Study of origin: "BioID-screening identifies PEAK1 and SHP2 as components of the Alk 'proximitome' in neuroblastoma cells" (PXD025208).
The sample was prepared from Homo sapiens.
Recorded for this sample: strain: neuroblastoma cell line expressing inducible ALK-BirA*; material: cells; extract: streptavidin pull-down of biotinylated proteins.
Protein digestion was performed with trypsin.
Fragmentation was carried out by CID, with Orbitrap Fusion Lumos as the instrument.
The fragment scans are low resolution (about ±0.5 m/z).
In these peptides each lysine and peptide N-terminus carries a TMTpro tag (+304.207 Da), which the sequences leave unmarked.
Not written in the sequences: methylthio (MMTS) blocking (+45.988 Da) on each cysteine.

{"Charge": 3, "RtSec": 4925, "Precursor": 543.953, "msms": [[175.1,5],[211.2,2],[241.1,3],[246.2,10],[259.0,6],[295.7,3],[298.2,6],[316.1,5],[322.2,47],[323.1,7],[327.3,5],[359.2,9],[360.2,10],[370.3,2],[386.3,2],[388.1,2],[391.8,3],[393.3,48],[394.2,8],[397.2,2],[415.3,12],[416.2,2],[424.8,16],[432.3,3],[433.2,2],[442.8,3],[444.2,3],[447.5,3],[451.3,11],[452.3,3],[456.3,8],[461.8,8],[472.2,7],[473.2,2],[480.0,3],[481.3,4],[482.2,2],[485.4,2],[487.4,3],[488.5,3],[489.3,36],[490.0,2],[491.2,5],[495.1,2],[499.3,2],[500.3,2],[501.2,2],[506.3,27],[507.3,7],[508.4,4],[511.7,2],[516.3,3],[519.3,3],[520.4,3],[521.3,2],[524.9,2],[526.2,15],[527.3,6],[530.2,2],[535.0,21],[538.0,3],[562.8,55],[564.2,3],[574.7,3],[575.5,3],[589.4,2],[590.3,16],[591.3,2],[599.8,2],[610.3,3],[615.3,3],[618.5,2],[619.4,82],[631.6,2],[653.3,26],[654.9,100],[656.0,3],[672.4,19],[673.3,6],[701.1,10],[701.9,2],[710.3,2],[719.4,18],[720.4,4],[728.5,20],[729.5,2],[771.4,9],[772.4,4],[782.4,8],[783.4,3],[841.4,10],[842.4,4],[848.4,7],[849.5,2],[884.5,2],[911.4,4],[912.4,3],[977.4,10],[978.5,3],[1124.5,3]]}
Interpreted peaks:
ion	m/z
y1 +R	175.1
y2 +F	322.2
y3 +A	393.3
y4 +L	506.3
y5 +F	653.3
y5^2	327.3
y6 +E	782.4
y6^2	391.8
y7 +E	911.4
y7^2	456.3
b2 +AD	491.2
b2^2	246.2
b3 +V	590.3
b4 +E	719.4
b4^2	360.2
b5 +E	848.4
b5^2	424.8
b6 +E	977.4
b6^2	489.3
b7 +F	1124.5
b7^2	562.8
b8^2 +L	619.4
b9^2 +A	654.9
b10^2 +F	728.5
y3 13C	394.2
y4 13C	507.3
b3 13C	591.3
b4 13C	720.4
y6 13C	783.4
b5 13C	849.5
b6 13C	978.5
Sequence: ADVEEEFLAFR (confidence 0.99)
PTMs: only the fixed ones | Formula: C68[13C]7H113N15[15N]2O23 | Share of listed intensity explained: 66% | Taxon: Homo sapiens | Observed mass: 1628.837 Da